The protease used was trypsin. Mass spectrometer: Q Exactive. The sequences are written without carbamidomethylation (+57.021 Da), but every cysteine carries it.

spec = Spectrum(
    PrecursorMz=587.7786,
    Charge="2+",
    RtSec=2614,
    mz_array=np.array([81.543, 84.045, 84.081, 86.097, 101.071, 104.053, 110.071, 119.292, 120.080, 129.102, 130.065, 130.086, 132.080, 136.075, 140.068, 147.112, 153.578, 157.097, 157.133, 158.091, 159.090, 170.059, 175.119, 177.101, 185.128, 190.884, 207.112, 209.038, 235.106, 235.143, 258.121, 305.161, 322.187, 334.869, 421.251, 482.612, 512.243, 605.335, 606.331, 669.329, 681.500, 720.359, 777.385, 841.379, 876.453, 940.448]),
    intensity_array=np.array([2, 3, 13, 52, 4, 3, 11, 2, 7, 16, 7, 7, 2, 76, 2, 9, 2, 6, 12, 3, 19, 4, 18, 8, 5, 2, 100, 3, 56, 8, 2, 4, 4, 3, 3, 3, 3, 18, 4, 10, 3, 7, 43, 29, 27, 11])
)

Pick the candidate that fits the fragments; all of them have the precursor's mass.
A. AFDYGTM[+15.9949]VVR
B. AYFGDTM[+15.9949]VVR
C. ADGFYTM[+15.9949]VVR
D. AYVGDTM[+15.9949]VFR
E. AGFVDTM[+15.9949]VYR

Choice D, AYVGDTM[+15.9949]VFR.

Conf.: 99%
Annotated peaks:
a2	207.112
imm. Y	136.075
b2	235.106
y7-CH4SO	777.385
y7	841.379
y8-CH4SO	876.453
y1	175.119
y5-CH4SO	605.335
int. VG-CO	129.102
y8	940.448
y5	669.329
imm. F	120.080
y6-CH4SO	720.359
int. VG	157.097
y2-NH3	305.161
y2	322.187
y3	421.251
y1-NH3	158.091
imm. M	104.053